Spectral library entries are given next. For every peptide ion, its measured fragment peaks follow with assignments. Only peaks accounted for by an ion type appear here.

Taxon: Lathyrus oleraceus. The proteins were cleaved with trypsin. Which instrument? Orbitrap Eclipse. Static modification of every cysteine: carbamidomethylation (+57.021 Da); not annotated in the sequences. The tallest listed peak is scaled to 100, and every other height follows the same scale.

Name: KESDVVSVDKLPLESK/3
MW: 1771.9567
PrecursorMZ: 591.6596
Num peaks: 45
129.102 69 y1-H2O
130.086 11 y1-NH3
147.113 15 y1
183.149 11 int. LP-CO
211.144 8 int. LP
216.135 6 y2-H2O
234.145 35 y2
240.134 11 b2-H2O
244.129 13 int. DK
258.145 6 b2
302.136 10 int. SDV
332.110 6 int. ESD
340.187 14 int. PLE
345.177 13 b3
363.187 11 y3
373.190 6 b7++
401.204 6 int. SDVV
427.218 7 int. PLES
431.178 6 int. ESDV
460.205 8 b4
542.246 9 b5-NH3
555.312 8 y5-H2O
558.317 12 y10++
559.274 28 b5
573.323 100 y5
585.983 38 parent-NH3+++
600.829 12 b11++
607.852 7 y11++
657.386 7 y12++
658.339 29 b6
686.405 32 y6
727.358 13 b7-H2O
745.370 19 b7
758.412 24 y14++
770.412 6 b14++
813.931 7 b15++
814.494 12 y7
822.935 26 y15++
844.438 12 b8
929.525 32 y8
959.463 23 b9
1028.588 11 y9
1087.553 6 b10
1115.624 27 y10
1214.690 8 y11
Match confidence: 0.99

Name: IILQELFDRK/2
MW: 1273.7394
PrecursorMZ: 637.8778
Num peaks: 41
101.071 2 imm Q
120.081 4 imm F
129.102 3 y1-H2O
130.086 1 y1-NH3
147.113 3 y1
199.181 87 a2
227.176 49 b2
242.150 14 int. LQ
258.109 3 int. QE
286.188 2 y2-NH3
303.215 22 y2
340.260 7 b3
355.235 3 int. ILQ
371.193 10 int. LQE
401.216 2 y3-NH3
418.242 7 y3
459.247 10 y7-H2O++
459.739 13 y7-NH3++
468.252 9 y7++
468.321 2 b4
484.277 5 int. ILQE
515.789 2 y8-H2O++
524.794 51 y8++
565.311 21 y4
569.367 1 a5
572.823 1 y9-NH3++
581.336 16 y9++
597.361 5 b5
629.364 2 parent-NH3++
660.386 1 y5-H2O
678.395 33 y5
789.419 8 y6-H2O
807.434 61 y6
917.484 7 y7-H2O
918.468 13 y7-NH3
935.495 60 y7
1030.569 4 y8-H2O
1031.552 4 y8-NH3
1048.580 100 y8
1128.636 2 b9
1161.664 6 y9
Match confidence: 0.99

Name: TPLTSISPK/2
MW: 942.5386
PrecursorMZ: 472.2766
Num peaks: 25
84.081 13 imm K-NH3
86.096 59 imm L/I
129.102 20 y1-H2O
130.086 8 y1-NH3
147.113 16 y1
171.113 46 a2
183.149 38 int. PL-CO
199.108 21 b2
211.144 14 int. PL
226.155 10 y2-H2O
244.166 51 y2
294.181 8 b3-H2O
312.192 15 b3
331.198 28 y3
412.748 27 y8-H2O++
421.753 79 y8++
444.283 5 y4
463.272 7 parent-H2O++
531.314 28 y5
599.337 3 int. PLTSIS
614.350 5 y6-H2O
632.361 100 y6
727.432 8 y7-H2O
745.444 75 y7
842.496 15 y8
Match confidence: 0.99

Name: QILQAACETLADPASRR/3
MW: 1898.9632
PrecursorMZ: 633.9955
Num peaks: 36
175.119 14 y1
214.155 39 a2
224.140 12 b2-H2O
225.124 4 b2-NH3
242.150 22 b2
293.675 49 y5++
337.225 5 b3-H2O
338.209 7 b3-NH3
355.235 6 b3
412.231 5 int. PASR
465.283 4 b4-H2O
466.269 4 b4-NH3
493.774 7 y9++
537.306 4 b5-NH3
568.333 5 y5-H2O
569.316 15 y5-NH3
586.343 69 y5
627.994 25 parent-H2O+++
628.327 62 parent-NH3+++
638.311 12 y11++
673.829 26 y12++
674.330 26 y12++ M+1
684.347 4 y6-NH3
709.349 48 y13++
709.849 56 y13++ M+1
755.381 5 y7-NH3
764.369 4 y14-H2O++
764.866 24 y14-NH3++
765.365 28 y14-NH3++ M+1
773.378 33 y14++
773.879 44 y14++ M+1
829.918 57 y15++
830.420 100 y15++ M+1
886.463 4 y16++
886.962 6 y16++ M+1
1296.624 7 b12-H2O
Match confidence: 0.99